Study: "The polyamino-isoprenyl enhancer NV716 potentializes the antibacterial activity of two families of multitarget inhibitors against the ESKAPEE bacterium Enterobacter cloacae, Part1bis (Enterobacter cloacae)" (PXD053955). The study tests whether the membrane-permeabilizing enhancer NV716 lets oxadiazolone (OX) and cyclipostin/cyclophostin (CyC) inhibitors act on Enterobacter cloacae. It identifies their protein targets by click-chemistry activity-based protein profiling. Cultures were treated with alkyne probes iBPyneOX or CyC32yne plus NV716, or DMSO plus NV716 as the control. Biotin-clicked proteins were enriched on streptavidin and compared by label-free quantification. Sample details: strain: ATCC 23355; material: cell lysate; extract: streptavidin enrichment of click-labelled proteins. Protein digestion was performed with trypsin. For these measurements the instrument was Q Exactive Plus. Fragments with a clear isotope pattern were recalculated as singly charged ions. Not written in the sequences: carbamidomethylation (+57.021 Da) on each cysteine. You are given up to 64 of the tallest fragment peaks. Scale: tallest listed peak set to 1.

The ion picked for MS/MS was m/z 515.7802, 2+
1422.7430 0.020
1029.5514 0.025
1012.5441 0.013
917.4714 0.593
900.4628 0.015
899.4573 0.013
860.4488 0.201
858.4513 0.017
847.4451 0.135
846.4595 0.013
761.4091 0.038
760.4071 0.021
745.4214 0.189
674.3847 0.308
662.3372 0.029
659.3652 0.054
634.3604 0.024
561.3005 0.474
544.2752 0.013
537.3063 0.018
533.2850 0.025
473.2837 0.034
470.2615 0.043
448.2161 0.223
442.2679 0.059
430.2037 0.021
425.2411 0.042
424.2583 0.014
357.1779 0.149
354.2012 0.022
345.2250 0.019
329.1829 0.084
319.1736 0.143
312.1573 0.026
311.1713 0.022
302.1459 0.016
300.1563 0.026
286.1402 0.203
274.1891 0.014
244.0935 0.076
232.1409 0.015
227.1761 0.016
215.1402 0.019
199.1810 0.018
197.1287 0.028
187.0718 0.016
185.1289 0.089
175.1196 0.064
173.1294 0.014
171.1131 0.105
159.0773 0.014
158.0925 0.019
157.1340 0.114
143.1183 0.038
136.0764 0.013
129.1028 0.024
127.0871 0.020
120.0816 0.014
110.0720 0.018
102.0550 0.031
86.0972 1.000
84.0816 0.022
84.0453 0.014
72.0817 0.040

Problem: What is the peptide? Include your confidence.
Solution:
1. IGDALLESGR 99%

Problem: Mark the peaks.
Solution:
175.1196: y1
232.1409: y2
319.1736: y3
448.2161: y4
561.3005: y5
674.3847: y6
745.4214: y7
860.4488: y8
917.4714: y9
171.1131: b2
286.1402: b3
357.1779: b4
470.2615: b5
158.0925: y1-NH3
302.1459: y3-NH3
430.2037: y4-H2O
544.2752: y5-NH3
329.1829: y6-NH3++
899.4573: y9-H2O
143.1183: a2
442.2679: a5
157.1340: int AL-CO
159.0773: int DA-CO
185.1289: int AL
187.0718: int DA
199.1810: int LL-CO
227.1761: int LL
244.0935: int GDA
300.1563: int DAL
84.0453: immonium E-H2O
86.0972: immonium L/I
102.0550: immonium E

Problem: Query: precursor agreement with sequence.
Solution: Referenced to the computed m/z of 515.7800, the error is +0.4 ppm.